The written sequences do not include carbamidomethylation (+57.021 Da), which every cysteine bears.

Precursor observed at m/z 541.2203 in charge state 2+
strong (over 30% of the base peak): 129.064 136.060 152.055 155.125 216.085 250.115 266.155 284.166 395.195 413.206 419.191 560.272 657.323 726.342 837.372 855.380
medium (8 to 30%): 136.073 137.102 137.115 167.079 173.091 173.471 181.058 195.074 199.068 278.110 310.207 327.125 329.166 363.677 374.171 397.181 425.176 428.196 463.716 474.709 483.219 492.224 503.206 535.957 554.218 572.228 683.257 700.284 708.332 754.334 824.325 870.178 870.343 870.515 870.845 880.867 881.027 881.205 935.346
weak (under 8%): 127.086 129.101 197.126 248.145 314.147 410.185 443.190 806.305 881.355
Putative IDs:
1. GAES[Phospho]PFEEK[Label:13C(6)15N(2)] - almost certain
Modifications: phosphorylation on S4 and a heavy SILAC label on K9
Backbone bonds with an ion: 7 of 8
Protein's organism: Homo sapiens
Precursor neutral mass: 1080.426 Da
Ions assigned:
y1	155.13
y2	284.17
y3	413.21
y4	560.27
y5	657.32
y5 2+	329.17
y6	824.33
b2	129.06
y1-H2O	137.12
y2-H2O	266.16
y3-H2O	395.20
y6-H3PO4	726.34
y6-H2O	806.31
y6-H3PO4 2+	363.68
y7-H3PO4	855.38
y7-H2O	935.35
y7-H3PO4 2+	428.20
y8-H3PO4 2+	463.72
b4-H3PO4	327.13
b7-H3PO4	700.28
prec-H3PO4 2+	492.22
int PFE	374.17
int PFEE	503.21

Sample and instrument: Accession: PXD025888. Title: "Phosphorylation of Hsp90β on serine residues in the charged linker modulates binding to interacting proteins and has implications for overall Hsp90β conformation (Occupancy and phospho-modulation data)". The sample derives from Homo sapiens. Run on Orbitrap Fusion.